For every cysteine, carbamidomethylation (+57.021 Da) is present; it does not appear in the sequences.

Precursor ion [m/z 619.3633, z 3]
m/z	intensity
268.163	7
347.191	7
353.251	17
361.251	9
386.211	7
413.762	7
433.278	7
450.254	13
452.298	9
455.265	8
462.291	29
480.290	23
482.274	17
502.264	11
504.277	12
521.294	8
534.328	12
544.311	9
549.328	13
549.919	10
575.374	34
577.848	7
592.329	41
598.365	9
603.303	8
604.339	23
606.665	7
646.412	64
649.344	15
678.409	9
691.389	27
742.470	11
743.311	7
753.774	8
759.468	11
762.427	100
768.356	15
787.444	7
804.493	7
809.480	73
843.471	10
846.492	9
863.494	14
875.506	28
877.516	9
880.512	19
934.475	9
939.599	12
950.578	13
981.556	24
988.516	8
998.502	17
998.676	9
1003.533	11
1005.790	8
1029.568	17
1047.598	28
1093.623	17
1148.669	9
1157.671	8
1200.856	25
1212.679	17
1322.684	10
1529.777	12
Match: GLLGAHAAAITAYALTLTK
How sure: probable
Modifications: none
Theoretical neutral mass: 1855.0567 Da
Precursor error: +6.1 ppm
Share of listed intensity explained: 48%
Bonds covered: 10 of 18
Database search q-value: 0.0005
Fragment annotation:
361.251 → y3 +LTK
462.291 → y4 +T
575.374 → y5 +L
646.412 → y6 +A
809.480 → y7 +Y
880.512 → y8 +A
981.556 → y9 +T
843.471 → y17(2+)
691.389 → b8
762.427 → b9 +A
875.506 → b10 +I
1047.598 → b12 +TA
863.494 → y8-NH3
482.274 → y9-H2O(2+)
1148.669 → y11-NH3
1029.568 → b12-H2O
846.492 → b18-H2O(2+)

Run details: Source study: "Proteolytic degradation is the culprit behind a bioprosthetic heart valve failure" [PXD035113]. Biological source: Homo sapiens. The digestion used trypsin. The spectra were recorded on maXis.